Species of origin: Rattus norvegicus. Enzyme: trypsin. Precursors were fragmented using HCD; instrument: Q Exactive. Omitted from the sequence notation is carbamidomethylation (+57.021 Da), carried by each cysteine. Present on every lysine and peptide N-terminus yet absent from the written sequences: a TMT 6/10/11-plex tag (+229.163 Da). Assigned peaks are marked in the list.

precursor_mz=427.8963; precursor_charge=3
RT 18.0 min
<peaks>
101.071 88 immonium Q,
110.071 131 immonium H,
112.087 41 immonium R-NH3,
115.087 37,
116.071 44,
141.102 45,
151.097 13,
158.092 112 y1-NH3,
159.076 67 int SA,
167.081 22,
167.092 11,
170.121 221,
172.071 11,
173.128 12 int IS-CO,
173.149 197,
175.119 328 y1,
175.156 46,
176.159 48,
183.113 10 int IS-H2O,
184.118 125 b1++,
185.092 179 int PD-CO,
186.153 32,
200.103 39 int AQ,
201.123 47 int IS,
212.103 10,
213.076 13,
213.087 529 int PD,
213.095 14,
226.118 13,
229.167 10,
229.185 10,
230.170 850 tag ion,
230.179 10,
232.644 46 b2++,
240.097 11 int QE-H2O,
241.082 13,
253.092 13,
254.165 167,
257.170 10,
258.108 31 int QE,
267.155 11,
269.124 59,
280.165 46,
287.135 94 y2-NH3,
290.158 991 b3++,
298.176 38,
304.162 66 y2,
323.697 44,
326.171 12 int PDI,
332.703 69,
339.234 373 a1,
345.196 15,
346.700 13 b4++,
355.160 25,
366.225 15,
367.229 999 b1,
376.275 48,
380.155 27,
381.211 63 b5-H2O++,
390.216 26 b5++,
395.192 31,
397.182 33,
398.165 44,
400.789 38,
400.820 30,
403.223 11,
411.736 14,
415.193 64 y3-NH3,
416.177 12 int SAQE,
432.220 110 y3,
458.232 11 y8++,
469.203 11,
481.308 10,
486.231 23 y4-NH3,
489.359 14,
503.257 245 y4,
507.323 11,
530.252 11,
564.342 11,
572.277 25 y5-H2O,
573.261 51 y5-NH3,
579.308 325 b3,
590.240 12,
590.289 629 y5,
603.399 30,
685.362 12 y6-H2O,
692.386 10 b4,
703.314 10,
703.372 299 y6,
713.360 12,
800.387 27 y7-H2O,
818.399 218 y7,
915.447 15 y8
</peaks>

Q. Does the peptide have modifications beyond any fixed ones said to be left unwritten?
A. No modification to report.

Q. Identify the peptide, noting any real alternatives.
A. HPDISAQER (confident)

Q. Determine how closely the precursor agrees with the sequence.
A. The calculated m/z comes out at 427.8965, for an error of -0.4 ppm.

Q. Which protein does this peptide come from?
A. Lanosterol synthase (Lss, P48450), residues 665 to 673.

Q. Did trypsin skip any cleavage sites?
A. Missed sites: 0.

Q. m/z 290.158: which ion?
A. m/z: 290.158 | Ion: b3++ | Description: the first 3 residues (HPD), charge 2+